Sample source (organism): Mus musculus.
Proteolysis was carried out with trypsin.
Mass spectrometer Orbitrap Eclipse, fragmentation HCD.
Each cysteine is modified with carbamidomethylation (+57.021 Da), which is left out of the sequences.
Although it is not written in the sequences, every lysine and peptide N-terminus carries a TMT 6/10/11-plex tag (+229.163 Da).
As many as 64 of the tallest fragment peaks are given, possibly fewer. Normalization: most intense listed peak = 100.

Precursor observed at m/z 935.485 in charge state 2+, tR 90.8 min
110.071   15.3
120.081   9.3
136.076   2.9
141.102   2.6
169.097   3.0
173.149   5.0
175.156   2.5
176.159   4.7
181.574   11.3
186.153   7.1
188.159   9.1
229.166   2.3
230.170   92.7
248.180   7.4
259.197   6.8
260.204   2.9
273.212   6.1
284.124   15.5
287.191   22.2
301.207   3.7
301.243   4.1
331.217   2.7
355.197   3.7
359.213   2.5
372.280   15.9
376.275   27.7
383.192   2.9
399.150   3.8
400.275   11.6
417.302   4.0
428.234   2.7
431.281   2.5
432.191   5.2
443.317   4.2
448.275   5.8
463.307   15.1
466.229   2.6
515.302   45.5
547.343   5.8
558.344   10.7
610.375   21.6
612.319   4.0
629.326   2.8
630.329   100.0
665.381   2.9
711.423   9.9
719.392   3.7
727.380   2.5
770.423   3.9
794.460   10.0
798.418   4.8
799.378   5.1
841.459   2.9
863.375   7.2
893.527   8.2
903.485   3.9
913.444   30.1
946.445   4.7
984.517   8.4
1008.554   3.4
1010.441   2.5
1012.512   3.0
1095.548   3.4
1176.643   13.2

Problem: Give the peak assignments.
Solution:
m/z 630.329: b4+
m/z 230.170: cleaved tag
m/z 515.302: b3+
m/z 913.444: b7+
m/z 376.275: y1+
m/z 287.191: b1+
m/z 610.375: y3+
m/z 372.280: a2+
m/z 284.124: int(DPA)
m/z 463.307: y2+
m/z 1176.643: y9-CH4SO+
m/z 400.275: b2+
m/z 794.460: y5-CH4SO+
m/z 711.423: y4+
m/z 120.081: immonium F
m/z 984.517: a8+
m/z 893.527: y6-CH4SO+
m/z 259.197: a1+
m/z 798.418: b6+
m/z 612.319: b4-H2O+
m/z 903.485: precursor-CH4SO++
m/z 770.423: a6+
m/z 399.150: int(DDPA)
m/z 1095.548: b9-CH4SO+
m/z 1008.554: y7-CH4SO+
m/z 169.097: int(PA)
m/z 1012.512: b8+
m/z 383.192: int(PADV)
m/z 141.102: int(PA-CO)
m/z 727.380: b5+

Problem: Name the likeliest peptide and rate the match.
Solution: {"GLDDPADVM[Oxidation]TFSK": 0.99}

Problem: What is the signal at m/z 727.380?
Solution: m/z 727.380, ion b5+, the first 5 residues (GLDDP), charge 1+.

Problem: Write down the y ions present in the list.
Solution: y1, y2, y3 and y4.